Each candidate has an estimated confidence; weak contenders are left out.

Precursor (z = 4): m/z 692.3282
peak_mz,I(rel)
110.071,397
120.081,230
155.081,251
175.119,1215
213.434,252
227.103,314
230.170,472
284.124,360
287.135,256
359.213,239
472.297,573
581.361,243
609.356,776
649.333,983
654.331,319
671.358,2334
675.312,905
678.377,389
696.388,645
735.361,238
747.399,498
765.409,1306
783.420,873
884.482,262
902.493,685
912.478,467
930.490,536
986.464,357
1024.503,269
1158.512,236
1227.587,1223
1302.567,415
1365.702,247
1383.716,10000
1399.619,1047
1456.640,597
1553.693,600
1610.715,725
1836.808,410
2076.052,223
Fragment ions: y1 +R = 175.119, y6 = 671.358, y9 +EAN(deam) = 986.464, y11 +GD = 1158.512, y13 +GS = 1302.567, y14 +P = 1399.619, y15 +G = 1456.640, y16 +P = 1553.693, y17 +G = 1610.715, y19 +PE = 1836.808, b2 +(tmt)-LE = 472.297, b3 +H = 609.356, b4 +S = 696.388, b5 +S = 783.420, b6 +F = 930.490, y2-NH3 = 287.135, y6-NH3 = 654.331, b4-H2O = 678.377, b5-H2O = 765.409, b6-H2O = 912.478, a3 = 581.361, a6 = 902.493, GP internal = 155.081, PE internal = 227.103, PEG internal = 284.124, immonium H = 110.071, immonium F = 120.081, intact tag = 230.170
Leading candidate: (tmt)-LEHSSFPEGPGPGSGDEAN(deam)GPRGER
Confidence: 98%
Next best: none
Mods: a TMT 6/10/11-plex tag on the N-terminus and deamidation on N19
Chemical formula: C113[13C]4H177N34[15N]O43
Precursor mass error: -0.3 ppm
Explained intensity: 53%
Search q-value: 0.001
Protein match: Spectrin beta chain, non-erythrocytic 2 (SPTBN2, O15020)
Position in protein: 2158-2182
Observed mass: 2765.284 Da

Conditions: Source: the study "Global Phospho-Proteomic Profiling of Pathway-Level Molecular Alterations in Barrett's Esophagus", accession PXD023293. The sample was prepared from Homo sapiens. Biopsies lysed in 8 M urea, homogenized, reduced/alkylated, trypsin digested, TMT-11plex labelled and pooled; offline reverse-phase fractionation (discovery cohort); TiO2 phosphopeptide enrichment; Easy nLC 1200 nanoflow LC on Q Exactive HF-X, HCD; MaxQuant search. Experimental condition: material: esophageal biopsy; multiplexed: Barrett's esophagus, paired adjacent normal and non-Barrett's control biopsies. The protease used was trypsin. These spectra were measured on Q Exactive HF-X. Processing: isotope clusters collapsed and converted to charge 1; other peaks left as measured.